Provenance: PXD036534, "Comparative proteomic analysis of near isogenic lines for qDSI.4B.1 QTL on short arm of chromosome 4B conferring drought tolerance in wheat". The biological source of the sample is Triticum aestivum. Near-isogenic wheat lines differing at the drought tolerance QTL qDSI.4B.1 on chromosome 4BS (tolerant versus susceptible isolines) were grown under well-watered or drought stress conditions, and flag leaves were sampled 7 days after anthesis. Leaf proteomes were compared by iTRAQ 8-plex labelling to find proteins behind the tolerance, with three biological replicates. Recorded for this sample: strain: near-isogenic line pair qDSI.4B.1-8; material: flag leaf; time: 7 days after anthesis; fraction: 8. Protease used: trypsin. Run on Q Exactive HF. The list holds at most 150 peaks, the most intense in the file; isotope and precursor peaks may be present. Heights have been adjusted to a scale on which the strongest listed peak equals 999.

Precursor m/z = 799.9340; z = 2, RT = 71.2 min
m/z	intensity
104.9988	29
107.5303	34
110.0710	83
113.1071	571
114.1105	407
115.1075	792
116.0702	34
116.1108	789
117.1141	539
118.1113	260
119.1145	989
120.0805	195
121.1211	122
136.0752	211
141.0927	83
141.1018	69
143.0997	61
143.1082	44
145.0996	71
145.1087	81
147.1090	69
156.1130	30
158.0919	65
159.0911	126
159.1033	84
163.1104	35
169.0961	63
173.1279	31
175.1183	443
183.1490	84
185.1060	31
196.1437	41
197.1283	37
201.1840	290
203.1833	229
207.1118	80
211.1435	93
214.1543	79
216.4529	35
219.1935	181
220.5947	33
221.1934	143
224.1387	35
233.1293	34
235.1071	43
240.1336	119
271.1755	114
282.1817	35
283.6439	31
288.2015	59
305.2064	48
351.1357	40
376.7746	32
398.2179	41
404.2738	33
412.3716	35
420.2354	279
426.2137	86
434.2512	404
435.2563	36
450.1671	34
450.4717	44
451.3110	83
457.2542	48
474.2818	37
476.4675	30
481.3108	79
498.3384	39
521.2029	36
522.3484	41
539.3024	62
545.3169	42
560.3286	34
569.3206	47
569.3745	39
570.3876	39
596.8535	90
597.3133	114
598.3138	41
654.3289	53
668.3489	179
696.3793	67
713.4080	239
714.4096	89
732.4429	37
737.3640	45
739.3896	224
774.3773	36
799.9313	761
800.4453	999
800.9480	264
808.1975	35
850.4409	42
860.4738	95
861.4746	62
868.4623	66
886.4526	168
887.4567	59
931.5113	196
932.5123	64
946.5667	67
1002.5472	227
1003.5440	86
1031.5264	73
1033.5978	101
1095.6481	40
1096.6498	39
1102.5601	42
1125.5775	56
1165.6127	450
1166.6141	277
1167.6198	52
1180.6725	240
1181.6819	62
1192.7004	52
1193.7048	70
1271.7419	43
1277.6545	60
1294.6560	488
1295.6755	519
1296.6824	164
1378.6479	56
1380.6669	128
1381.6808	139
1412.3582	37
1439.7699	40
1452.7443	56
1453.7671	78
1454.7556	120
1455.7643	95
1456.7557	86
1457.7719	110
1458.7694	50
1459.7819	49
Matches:
#1 (+304.21)-EYAAFPAAWLR, 0.99
PTMs: an iTRAQ 8-plex tag on the N-terminus | Elemental formula: C70[13C]7H111N18[15N]O18 | Monoisotopic mass: 1597.8560 Da | Precursor error: -1.6 ppm | Share of listed intensity explained: 54% | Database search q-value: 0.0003 | Stretches of unproven order: P6-A7
Annotated peaks: 175.1183 -> y1; 288.2015 -> y2; 474.2818 -> y3; 545.3169 -> y4; 713.4080 -> y6; 860.4738 -> y7; 931.5113 -> y8; 1002.5472 -> y9; 1165.6127 -> y10; 434.2512 -> b1; 597.3133 -> b2; 668.3489 -> b3; 739.3896 -> b4; 886.4526 -> b5; 1125.5775 -> b8; 158.0919 -> y1-NH3; 271.1755 -> y2-NH3; 457.2542 -> y3-NH3; 696.3793 -> y6-NH3; 569.3206 -> a2; 799.9313 -> p++; 240.1336 -> int PAA; 426.2137 -> int PAAW; 136.0752 -> immonium Y; 159.0911 -> immonium W; 113.1071 -> reporter; 114.1105 -> reporter; 115.1075 -> reporter; 116.1108 -> reporter; 117.1141 -> reporter; 118.1113 -> reporter; 119.1145 -> reporter; 121.1211 -> reporter; 435.2563 -> b1 isotope; 598.3138 -> b2 isotope; 714.4096 -> y6 isotope; 861.4746 -> y7 isotope; 887.4567 -> b5 isotope; 932.5123 -> y8 isotope; 1003.5440 -> y9 isotope; 1166.6141 -> y10 isotope; 1167.6198 -> y10 2nd isotope